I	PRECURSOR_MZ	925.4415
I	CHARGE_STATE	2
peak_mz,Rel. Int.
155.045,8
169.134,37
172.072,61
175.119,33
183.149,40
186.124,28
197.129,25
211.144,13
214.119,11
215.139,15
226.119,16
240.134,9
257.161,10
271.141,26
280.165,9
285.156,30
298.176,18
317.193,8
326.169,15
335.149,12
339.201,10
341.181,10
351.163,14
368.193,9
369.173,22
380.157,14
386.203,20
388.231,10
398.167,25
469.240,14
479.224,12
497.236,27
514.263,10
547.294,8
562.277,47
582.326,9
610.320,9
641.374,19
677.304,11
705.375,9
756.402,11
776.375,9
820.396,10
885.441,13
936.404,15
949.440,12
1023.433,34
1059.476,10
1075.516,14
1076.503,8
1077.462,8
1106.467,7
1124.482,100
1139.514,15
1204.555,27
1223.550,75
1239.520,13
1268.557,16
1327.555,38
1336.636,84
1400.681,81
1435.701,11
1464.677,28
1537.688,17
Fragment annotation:
b2-NH3+: 155.045
b2+: 172.072
y1+: 175.119
int(AAA): 214.119
a3+: 257.161
int(TPV-H2O): 280.165
b3+: 285.156
int(TPV): 298.176
y3+: 317.193
int(PVE): 326.169
b4-H2O+: 368.193
b4-NH3+: 369.173
b4+: 386.203
y4+: 388.231
b6+: 582.326
y7-CH4SO+: 641.374
y7+: 705.375
y8-CH4SO+: 756.402
y8+: 820.396
y9-CH4SO+: 885.441
y9+: 949.440
y10-CH4SO+: 1075.516
y10+: 1139.514
y11-CH4SO+: 1204.555
y11+: 1268.557
y13-CH4SO+: 1400.681
y13+: 1464.677
Candidate: GNLTPVEW(kyn)EDAM(ox)VAAAR (0.90)
Mods: oxidation to kynurenine on W8 and oxidation on M12; Elemental formula: C78H124N22O28S; Monoisotopic mass: 1848.8676 Da; Share of listed intensity explained: 38%; Observed mass: 1848.868 Da
Likely interfering peptide: GSVGNVLVTSC(cam)VDNIC(cam)R (2+), giving y2+ 335.149, b6+ 514.263, y4+ 562.277, y5+ 677.304, y6+ 776.375, y7+ 936.404, y8+ 1023.433, y9+ 1124.482, y10+ 1223.550, y11+ 1336.636, y12+ 1435.701

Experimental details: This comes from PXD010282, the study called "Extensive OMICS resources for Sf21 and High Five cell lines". Species listed for the study: Spodoptera frugiperda and Trichoplusia ni. Sample conditions: strain: Sf21; material: cells; extract: tryptic peptides, high pH reversed-phase prefractionated; method: MaxQuant Andromeda peak list, HCD FTMS. The digestion used trypsin. Charge deconvolution was applied to those fragments whose charge was readable.